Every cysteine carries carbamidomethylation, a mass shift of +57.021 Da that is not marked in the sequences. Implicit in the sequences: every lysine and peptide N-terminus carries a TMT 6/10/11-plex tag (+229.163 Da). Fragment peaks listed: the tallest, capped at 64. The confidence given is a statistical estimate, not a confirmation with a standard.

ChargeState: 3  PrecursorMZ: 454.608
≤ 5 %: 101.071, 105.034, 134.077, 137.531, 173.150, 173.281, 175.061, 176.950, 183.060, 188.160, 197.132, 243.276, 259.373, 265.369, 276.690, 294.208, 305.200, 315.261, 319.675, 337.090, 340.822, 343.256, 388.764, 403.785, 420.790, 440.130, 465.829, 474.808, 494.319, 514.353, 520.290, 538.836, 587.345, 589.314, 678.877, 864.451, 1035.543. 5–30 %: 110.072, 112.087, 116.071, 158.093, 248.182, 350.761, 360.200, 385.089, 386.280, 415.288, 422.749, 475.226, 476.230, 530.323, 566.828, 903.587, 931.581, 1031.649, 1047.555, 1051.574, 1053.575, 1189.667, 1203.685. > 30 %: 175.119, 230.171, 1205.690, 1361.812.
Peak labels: 1361.812 [prec] | 230.171 [whole tag] | 175.119 [y(1)] | 931.581 [b(4)] | 903.587 [a(4)] | 530.323 [b(5)++] | 350.761 [b(2)++] | 112.087 [immonium R-NH3] | 386.280 [b(3)++] | 158.093 [y(1)-NH3] | 315.261 [a(1)] | 101.071 [immonium Q] | 343.256 [b(1)]
ID: LKACQQR 90%
Theoretical neutral mass: 1360.8015 Da
Bonds covered: 6 of 6
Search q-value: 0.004
Organism: Homo sapiens
Order not shown by the fragments: none

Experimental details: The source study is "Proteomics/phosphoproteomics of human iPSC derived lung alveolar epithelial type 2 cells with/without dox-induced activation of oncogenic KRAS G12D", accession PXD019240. organism=Homo sapiens. The sample: strain: iPSC line with NKX2-1 GFP and SFTPC tdTomato reporters; material: iPSC-derived alveolar epithelial type 2 cells; genotype: doxycycline-inducible KRAS G12D in AAVS1; extract: whole proteome; tmt mix: doxycycline vs vehicle. The protease here was trypsin. Analysis was carried out on Q Exactive HF-X. The software merged each recognised isotope cluster into one peak at charge 1.